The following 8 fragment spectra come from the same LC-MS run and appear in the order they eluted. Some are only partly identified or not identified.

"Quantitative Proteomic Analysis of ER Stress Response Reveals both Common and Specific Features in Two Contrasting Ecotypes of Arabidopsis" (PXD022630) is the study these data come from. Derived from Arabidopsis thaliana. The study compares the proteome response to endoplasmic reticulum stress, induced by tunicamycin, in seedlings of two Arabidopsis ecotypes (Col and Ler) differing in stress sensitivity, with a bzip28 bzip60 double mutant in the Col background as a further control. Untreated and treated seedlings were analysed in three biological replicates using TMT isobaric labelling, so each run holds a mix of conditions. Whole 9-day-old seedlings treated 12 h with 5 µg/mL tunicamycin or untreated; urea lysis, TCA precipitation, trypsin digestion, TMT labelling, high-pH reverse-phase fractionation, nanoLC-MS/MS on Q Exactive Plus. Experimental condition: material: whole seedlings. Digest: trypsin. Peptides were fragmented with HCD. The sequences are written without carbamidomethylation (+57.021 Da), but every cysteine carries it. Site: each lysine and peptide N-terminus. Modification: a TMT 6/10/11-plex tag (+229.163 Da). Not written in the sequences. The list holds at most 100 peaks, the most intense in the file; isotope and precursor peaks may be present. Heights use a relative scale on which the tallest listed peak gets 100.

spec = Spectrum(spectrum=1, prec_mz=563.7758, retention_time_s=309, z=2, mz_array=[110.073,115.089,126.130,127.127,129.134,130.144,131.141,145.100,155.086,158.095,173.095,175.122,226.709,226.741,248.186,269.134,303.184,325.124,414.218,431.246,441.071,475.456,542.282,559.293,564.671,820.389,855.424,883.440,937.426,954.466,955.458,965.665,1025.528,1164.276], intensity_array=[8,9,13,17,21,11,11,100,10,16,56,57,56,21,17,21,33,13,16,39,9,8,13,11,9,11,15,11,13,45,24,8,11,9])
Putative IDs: not identified

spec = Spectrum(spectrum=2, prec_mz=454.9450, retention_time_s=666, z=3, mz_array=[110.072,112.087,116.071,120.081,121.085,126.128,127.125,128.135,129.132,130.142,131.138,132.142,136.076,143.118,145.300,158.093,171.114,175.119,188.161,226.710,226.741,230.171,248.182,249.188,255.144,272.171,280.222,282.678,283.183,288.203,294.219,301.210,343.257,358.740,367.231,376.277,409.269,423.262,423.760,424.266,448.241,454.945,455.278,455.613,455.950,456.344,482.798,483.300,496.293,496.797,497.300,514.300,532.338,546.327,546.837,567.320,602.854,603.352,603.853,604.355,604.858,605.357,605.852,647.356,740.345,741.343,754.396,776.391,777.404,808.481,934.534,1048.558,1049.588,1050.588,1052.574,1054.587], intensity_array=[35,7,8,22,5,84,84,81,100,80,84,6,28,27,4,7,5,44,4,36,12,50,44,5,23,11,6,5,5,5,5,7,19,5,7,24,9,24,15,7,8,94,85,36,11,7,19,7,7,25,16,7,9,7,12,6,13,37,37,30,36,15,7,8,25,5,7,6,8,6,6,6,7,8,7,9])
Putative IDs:
* KEEFVPR	0.90
Modified residues: only the fixed ones
Interpreted peaks: 112.087 imm(R-NH3), 120.081 imm(F), 121.085 imm(F) isotope, 126.128 reporter, 127.125 reporter, 128.135 reporter, 129.132 reporter, 130.142 reporter, 131.138 reporter, 132.142 reporter isotope, 158.093 y1-NH3+, 175.119 y1+, 230.171 cleaved tag, 255.144 y2-NH3+, 272.171 y2+, 294.219 b1++, 358.740 b2++, 423.262 b3++, 423.760 b3++ isotope, 424.266 b3++ 2nd isotope, 454.945 parent+++, 455.278 parent+++ isotope, 455.613 parent+++ 2nd isotope, 455.950 parent+++ 3rd isotope, 496.797 b4++, 497.300 b4++ isotope, 546.327 b5++, 647.356 y5+, 776.391 y6+

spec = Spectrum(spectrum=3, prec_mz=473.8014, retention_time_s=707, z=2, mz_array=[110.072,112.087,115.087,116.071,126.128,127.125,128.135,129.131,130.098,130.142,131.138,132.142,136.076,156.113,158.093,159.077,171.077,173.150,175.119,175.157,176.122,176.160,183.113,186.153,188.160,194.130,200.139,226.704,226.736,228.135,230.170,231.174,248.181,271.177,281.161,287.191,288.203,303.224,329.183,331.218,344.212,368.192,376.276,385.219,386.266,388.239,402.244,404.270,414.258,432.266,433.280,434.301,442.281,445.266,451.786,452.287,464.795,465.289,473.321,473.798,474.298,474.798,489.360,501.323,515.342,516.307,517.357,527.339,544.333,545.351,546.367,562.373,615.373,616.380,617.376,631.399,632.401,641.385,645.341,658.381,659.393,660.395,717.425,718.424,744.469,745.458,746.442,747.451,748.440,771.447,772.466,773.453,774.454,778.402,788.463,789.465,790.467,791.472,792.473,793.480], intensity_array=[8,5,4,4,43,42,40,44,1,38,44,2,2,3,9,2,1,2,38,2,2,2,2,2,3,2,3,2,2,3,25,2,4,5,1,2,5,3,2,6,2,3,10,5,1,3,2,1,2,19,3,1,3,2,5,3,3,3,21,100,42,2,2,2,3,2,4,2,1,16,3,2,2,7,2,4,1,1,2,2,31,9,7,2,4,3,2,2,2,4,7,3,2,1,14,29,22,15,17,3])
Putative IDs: unidentified

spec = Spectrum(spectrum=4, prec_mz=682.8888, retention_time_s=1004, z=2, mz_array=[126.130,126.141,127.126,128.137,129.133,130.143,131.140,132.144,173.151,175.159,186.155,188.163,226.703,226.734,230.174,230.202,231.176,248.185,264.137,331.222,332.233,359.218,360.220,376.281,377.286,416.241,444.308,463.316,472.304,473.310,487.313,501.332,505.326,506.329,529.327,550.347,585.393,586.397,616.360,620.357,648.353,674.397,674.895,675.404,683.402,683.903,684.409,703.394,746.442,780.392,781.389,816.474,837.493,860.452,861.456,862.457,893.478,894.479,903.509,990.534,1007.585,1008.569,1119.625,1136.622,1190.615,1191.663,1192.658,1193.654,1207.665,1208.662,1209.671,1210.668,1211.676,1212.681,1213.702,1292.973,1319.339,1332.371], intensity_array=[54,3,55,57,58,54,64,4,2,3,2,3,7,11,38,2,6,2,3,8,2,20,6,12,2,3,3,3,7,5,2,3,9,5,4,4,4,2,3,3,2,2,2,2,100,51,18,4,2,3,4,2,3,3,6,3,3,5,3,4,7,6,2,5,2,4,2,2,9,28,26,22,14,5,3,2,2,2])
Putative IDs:
* EILCDEK	0.90
Modified residues: only the fixed ones
Interpreted peaks: 126.130 reporter, 127.126 reporter, 128.137 reporter, 129.133 reporter, 130.143 reporter, 131.140 reporter, 132.144 reporter isotope, 230.174 cleaved tag, 231.176 cleaved tag isotope, 331.222 a1+, 359.218 b1+, 360.220 b1+ isotope, 376.281 y1+, 377.286 y1+ isotope, 444.308 a2+, 472.304 b2+, 473.310 b2+ isotope, 487.313 y2-H2O+, 505.326 y2+, 506.329 y2+ isotope, 585.393 b3+, 586.397 b3+ isotope, 620.357 y3+, 780.392 y4+, 860.452 b5+, 893.478 y5+

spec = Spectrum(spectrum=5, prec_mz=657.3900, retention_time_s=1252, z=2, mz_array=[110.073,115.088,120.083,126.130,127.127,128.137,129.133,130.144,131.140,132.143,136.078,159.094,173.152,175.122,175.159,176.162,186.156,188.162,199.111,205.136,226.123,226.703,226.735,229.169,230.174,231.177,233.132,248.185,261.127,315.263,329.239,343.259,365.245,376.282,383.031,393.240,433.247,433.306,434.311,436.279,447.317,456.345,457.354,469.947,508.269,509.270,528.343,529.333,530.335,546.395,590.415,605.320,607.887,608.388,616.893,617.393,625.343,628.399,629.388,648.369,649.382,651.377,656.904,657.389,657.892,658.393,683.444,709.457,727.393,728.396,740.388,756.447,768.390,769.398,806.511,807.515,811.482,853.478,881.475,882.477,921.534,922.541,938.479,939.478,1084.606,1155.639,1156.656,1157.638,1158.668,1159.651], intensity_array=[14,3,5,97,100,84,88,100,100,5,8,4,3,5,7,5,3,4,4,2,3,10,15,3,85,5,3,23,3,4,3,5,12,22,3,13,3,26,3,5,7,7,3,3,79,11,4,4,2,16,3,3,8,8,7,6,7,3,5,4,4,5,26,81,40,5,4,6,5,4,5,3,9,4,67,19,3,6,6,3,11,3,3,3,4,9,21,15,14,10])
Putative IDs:
* YDPYLGK	0.95
Modified residues: only the fixed ones
Interpreted peaks: 126.130 reporter, 127.127 reporter, 128.137 reporter, 129.133 reporter, 130.144 reporter, 131.140 reporter, 132.143 reporter isotope, 136.078 imm(Y), 230.174 cleaved tag, 231.177 cleaved tag isotope, 233.132 PY-CO internal, 261.127 PY internal, 365.245 a1+, 376.282 y1+, 393.240 b1+, 433.306 y2+, 434.311 y2+ isotope, 508.269 b2+, 509.270 b2+ isotope, 546.395 y3+, 605.320 b3+, 657.389 parent++, 657.892 parent++ isotope, 658.393 parent++ 2nd isotope, 709.457 y4+, 740.388 a4+, 768.390 b4+, 769.398 b4+ isotope, 806.511 y5+, 807.515 y5+ isotope, 853.478 a5+, 881.475 b5+, 882.477 b5+ isotope, 921.534 y6+, 922.541 y6+ isotope

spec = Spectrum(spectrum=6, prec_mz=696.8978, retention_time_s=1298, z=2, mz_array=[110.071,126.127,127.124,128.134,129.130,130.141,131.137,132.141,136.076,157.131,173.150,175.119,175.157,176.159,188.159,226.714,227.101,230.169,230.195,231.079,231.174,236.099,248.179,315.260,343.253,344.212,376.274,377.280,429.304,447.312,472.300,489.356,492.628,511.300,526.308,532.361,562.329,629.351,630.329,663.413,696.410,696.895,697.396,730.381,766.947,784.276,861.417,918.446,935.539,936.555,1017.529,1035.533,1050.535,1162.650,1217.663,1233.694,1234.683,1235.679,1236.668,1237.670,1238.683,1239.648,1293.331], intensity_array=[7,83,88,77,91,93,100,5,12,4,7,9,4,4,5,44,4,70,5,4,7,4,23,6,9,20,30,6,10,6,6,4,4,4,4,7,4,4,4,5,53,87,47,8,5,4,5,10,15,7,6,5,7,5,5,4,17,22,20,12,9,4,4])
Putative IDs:
* LEEEMGVK	0.95
Modified residues: only the fixed ones
Interpreted peaks: 126.127 reporter, 127.124 reporter, 128.134 reporter, 129.130 reporter, 130.141 reporter, 131.137 reporter, 132.141 reporter isotope, 230.169 cleaved tag, 231.174 cleaved tag isotope, 315.260 a1+, 343.253 b1+, 376.274 y1+, 377.280 y1+ isotope, 472.300 b2+, 532.361 y3+, 663.413 y4+, 696.895 parent++, 697.396 parent++ isotope, 730.381 b4+, 861.417 b5+, 918.446 b6+, 1017.529 b7+, 1050.535 y7+

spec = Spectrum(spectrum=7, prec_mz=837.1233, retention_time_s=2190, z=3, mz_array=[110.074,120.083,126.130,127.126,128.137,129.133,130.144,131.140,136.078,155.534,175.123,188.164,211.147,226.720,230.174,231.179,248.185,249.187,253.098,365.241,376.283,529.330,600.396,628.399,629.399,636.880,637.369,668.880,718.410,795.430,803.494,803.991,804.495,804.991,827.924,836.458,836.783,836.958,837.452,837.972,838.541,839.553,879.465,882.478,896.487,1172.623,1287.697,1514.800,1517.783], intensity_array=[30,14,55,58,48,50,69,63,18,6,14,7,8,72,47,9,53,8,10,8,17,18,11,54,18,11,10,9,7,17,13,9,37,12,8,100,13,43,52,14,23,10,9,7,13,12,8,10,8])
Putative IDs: unassigned

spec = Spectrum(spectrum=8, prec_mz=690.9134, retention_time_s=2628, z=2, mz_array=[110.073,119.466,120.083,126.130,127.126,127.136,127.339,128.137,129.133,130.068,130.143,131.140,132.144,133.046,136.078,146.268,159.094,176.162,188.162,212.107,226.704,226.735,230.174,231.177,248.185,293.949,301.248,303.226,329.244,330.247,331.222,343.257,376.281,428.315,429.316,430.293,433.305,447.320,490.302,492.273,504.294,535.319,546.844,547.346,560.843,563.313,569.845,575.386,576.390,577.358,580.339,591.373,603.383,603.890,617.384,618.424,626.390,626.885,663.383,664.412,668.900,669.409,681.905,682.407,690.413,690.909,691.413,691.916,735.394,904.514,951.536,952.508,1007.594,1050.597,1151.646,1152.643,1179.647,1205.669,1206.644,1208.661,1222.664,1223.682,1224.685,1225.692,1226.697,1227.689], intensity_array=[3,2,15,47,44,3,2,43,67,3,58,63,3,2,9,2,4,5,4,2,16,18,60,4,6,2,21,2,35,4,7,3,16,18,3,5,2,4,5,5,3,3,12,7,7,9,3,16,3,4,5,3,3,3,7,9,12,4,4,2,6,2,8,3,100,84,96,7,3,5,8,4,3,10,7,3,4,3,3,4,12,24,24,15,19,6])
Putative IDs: unknown